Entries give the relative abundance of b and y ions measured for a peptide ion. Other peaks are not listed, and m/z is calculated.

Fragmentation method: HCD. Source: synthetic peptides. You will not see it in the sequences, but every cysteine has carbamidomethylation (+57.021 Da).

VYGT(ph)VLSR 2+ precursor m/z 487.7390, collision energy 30
175.119 (Intensität 370) y1
262.151 (Intensität 420) y2
263.139 (Intensität 780) b2
320.160 (Intensität 150) b3
375.235 (Intensität 990) y3
438.205 (Intensität 710) y7++
474.303 (Intensität 680) y4
655.317 (Intensität 70) y5
712.339 (Intensität 1000) y6
875.402 (Intensität 820) y7

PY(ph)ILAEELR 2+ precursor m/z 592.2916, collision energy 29
175.119 (Intensität 180) y1
288.203 (Intensität 590) y2
341.090 (Intensität 1000) b2
417.246 (Intensität 180) y3
454.174 (Intensität 630) b3
546.288 (Intensität 260) y4
567.258 (Intensität 430) b4
617.325 (Intensität 760) y5
638.295 (Intensität 170) b5
730.409 (Intensität 720) y6
767.338 (Intensität 140) b6
843.493 (Intensität 990) y7
896.380 (Intensität 250) b7
1009.464 (Intensität 30) b8
1086.523 (Intensität 550) y8

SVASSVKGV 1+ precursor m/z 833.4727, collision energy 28
187.108 (Intensität 90) b2
258.145 (Intensität 160) b3
303.203 (Intensität 1000) y3
345.177 (Intensität 210) b4
402.271 (Intensität 190) y4
432.209 (Intensität 210) b5
489.303 (Intensität 140) y5
531.277 (Intensität 250) b6
576.335 (Intensität 200) y6
647.372 (Intensität 240) y7
659.372 (Intensität 140) b7
716.394 (Intensität 410) b8

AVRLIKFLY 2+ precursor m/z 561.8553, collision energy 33
171.113 (Intensität 30) b2
182.081 (Intensität 220) y1
295.165 (Intensität 340) y2
327.214 (Intensität 80) b3
341.242 (Intensität 60) b6++
414.776 (Intensität 640) b7++
440.298 (Intensität 70) b4
442.234 (Intensität 20) y3
471.318 (Intensität 620) b8++
553.382 (Intensität 450) b5
570.329 (Intensität 50) y4
681.477 (Intensität 1000) b6
828.545 (Intensität 510) b7
941.629 (Intensität 70) b8
952.598 (Intensität 30) y7

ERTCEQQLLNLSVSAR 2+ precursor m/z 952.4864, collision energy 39
175.119 (Intensität 1000) y1
246.156 (Intensität 190) y2
286.151 (Intensität 270) b2
333.188 (Intensität 300) y3
387.199 (Intensität 70) b3
432.257 (Intensität 130) y4
519.289 (Intensität 310) y5
523.240 (Intensität 180) b8++
547.229 (Intensität 110) b4
579.782 (Intensität 40) b9++
632.373 (Intensität 220) y6
676.272 (Intensität 260) b5
693.346 (Intensität 80) b11++
746.416 (Intensität 360) y7
804.331 (Intensität 190) b6
859.500 (Intensität 450) y8
887.965 (Intensität 190) y15++
932.389 (Intensität 440) b7
972.584 (Intensität 320) y9
1045.473 (Intensität 280) b8
1100.642 (Intensität 250) y10
1158.557 (Intensität 170) b9
1228.701 (Intensität 240) y11
1272.600 (Intensität 230) b10
1357.743 (Intensität 220) y12
1472.716 (Intensität 50) b12
1517.774 (Intensität 100) y13
1618.822 (Intensität 100) y14

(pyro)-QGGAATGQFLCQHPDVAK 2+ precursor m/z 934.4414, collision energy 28
147.113 (Intensität 210) y1
218.150 (Intensität 270) y2
297.119 (Intensität 560) b4
317.218 (Intensität 170) y3
368.156 (Intensität 560) b5
432.245 (Intensität 70) y4
469.204 (Intensität 540) b6
526.226 (Intensität 40) b7
529.298 (Intensität 1000) y5
607.803 (Intensität 50) y10++
654.284 (Intensität 140) b8
666.357 (Intensität 280) y6
700.343 (Intensität 250) y12++
750.867 (Intensität 420) y13++
786.385 (Intensität 190) y14++
794.416 (Intensität 100) y7
801.353 (Intensität 460) b9
821.904 (Intensität 70) y15++
914.437 (Intensität 90) b10
954.446 (Intensität 560) y8
1067.530 (Intensität 480) y9
1214.599 (Intensität 520) y10
1339.585 (Intensität 210) b13
1342.657 (Intensität 100) y11
1399.679 (Intensität 390) y12
1500.726 (Intensität 150) y13
1551.665 (Intensität 100) b15
1650.733 (Intensität 60) b16
1721.770 (Intensität 130) b17

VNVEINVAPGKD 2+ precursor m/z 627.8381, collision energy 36
214.119 (Intensität 680) b2
262.140 (Intensität 120) y2
313.187 (Intensität 110) b3
319.161 (Intensität 110) y3
416.214 (Intensität 1000) y4
442.230 (Intensität 70) b4
487.251 (Intensität 280) y5
555.314 (Intensität 30) b5
586.320 (Intensität 30) y6
669.357 (Intensität 30) b6
700.362 (Intensität 80) y7
813.446 (Intensität 60) y8
942.489 (Intensität 70) y9
1041.557 (Intensität 40) y10
1155.600 (Intensität 10) y11

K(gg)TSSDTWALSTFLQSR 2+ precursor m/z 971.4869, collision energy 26
175.119 (Intensität 110) y1
262.151 (Intensität 200) y2
344.193 (Intensität 250) b2
390.210 (Intensität 210) y3
431.225 (Intensität 160) b3
503.294 (Intensität 200) y4
518.257 (Intensität 140) b4
633.284 (Intensität 250) b5
650.362 (Intensität 190) y5
734.332 (Intensität 180) b6
751.410 (Intensität 260) y6
838.442 (Intensität 1000) y7
920.411 (Intensität 440) b7
951.526 (Intensität 650) y8
991.448 (Intensität 280) b8
1022.563 (Intensität 680) y9
1104.532 (Intensität 440) b9
1191.564 (Intensität 120) b10
1208.642 (Intensität 350) y10
1292.612 (Intensität 130) b11
1309.690 (Intensität 350) y11
1424.717 (Intensität 260) y12
1511.749 (Intensität 190) y13
1552.764 (Intensität 110) b13
1598.781 (Intensität 380) y14

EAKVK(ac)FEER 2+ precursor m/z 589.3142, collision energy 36
175.119 (Intensität 210) y1
201.087 (Intensität 20) b2
304.162 (Intensität 280) y2
329.182 (Intensität 30) b3
375.693 (Intensität 10) y5++
428.250 (Intensität 90) b4
433.204 (Intensität 90) y3
489.274 (Intensität 250) y7++
524.793 (Intensität 70) y8++
580.273 (Intensität 390) y4
598.356 (Intensität 20) b5
750.378 (Intensität 1000) y5
849.446 (Intensität 810) y6
977.541 (Intensität 130) y7
1048.579 (Intensität 20) y8

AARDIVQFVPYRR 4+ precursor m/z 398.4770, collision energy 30
143.081 (Intensität 10) b2
175.119 (Intensität 200) y1
207.608 (Intensität 80) b4++
264.150 (Intensität 20) b5++
296.172 (Intensität 460) y4++
299.183 (Intensität 30) b3
345.706 (Intensität 140) y5++
414.210 (Intensität 590) b4
419.240 (Intensität 460) y6++
483.269 (Intensität 1000) y7++
483.609 (Intensität 30) y11+++
494.283 (Intensität 20) y3
507.288 (Intensität 80) y12+++
527.294 (Intensität 730) b5
532.804 (Intensität 120) y8++
549.309 (Intensität 30) b10++
591.336 (Intensität 210) y4
626.362 (Intensität 150) b6
690.405 (Intensität 20) y5
754.421 (Intensität 10) b7

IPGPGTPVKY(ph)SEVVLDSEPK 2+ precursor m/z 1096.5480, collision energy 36
147.113 (Intensität 120) y1
211.144 (Intensität 40) b2
244.166 (Intensität 1000) y2
268.166 (Intensität 20) b3
422.240 (Intensität 20) b5
460.240 (Intensität 250) y4
523.287 (Intensität 70) b6
575.267 (Intensität 160) y5
589.286 (Intensität 20) b11++
653.808 (Intensität 60) b12++
688.351 (Intensität 170) y6
703.342 (Intensität 70) b13++
719.409 (Intensität 70) b8
737.347 (Intensität 30) y12++
752.876 (Intensität 40) b14++
787.420 (Intensität 110) y7
835.408 (Intensität 90) y14++
847.504 (Intensität 40) b9
886.488 (Intensität 30) y8
914.442 (Intensität 40) y16++
962.969 (Intensität 80) y17++
991.480 (Intensität 110) y18++
1015.531 (Intensität 40) y9
1040.006 (Intensität 170) y19++
1102.563 (Intensität 60) y10
1177.565 (Intensität 30) b11
1306.608 (Intensität 50) b12
1345.592 (Intensität 60) y11
1405.676 (Intensität 50) b13
1473.687 (Intensität 40) y12
1504.745 (Intensität 50) b14
1669.808 (Intensität 40) y14

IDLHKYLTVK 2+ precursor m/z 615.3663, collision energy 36
147.113 (Intensität 1000) y1
229.118 (Intensität 490) b2
246.181 (Intensität 420) y2
342.202 (Intensität 20) b3
347.229 (Intensität 330) y3
444.769 (Intensität 940) y7++
460.313 (Intensität 230) y4
479.261 (Intensität 350) b4
492.779 (Intensität 70) b8++
501.311 (Intensität 460) y8++
542.313 (Intensität 210) b9++
558.824 (Intensität 390) y9++
607.356 (Intensität 240) b5
623.376 (Intensität 630) y5
751.471 (Intensität 870) y6
770.420 (Intensität 360) b6
883.504 (Intensität 140) b7
888.530 (Intensität 370) y7
984.551 (Intensität 110) b8
1001.614 (Intensität 100) y8
1083.620 (Intensität 50) b9
1116.641 (Intensität 90) y9

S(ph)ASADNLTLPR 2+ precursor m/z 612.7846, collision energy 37
175.119 (Intensität 470) y1
272.172 (Intensität 830) y2
326.075 (Intensität 40) b3
385.256 (Intensität 410) y3
486.303 (Intensität 1000) y4
599.388 (Intensität 490) y5
713.430 (Intensität 750) y6
828.457 (Intensität 640) y7
899.495 (Intensität 300) y8
986.527 (Intensität 40) y9

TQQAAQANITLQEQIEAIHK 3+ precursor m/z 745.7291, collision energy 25
147.113 (Intensität 42) y1
230.114 (Intensität 906) b2
284.172 (Intensität 156) y2
358.172 (Intensität 229) b3
397.256 (Intensität 52) y3
429.209 (Intensität 198) b4
468.293 (Intensität 115) y4
484.264 (Intensität 21) y8++
500.246 (Intensität 115) b5
548.293 (Intensität 62) y9++
597.336 (Intensität 135) y5
604.835 (Intensität 21) y10++
628.305 (Intensität 62) b6
655.359 (Intensität 94) y11++
699.342 (Intensität 73) b7
710.420 (Intensität 94) y6
711.901 (Intensität 31) y12++
768.923 (Intensität 94) y13++
804.441 (Intensität 229) y14++
813.385 (Intensität 52) b8
838.478 (Intensität 115) y7
868.471 (Intensität 208) y15++
903.989 (Intensität 490) y16++
926.469 (Intensität 73) b9
939.508 (Intensität 625) y17++
967.521 (Intensität 229) y8
1003.537 (Intensität 1000) y18++
1027.517 (Intensität 21) b10
1095.579 (Intensität 240) y9
1140.601 (Intensität 21) b11
1208.663 (Intensität 125) y10
1309.711 (Intensität 208) y11
1422.795 (Intensität 42) y12
1536.838 (Intensität 21) y13
1607.875 (Intensität 21) y14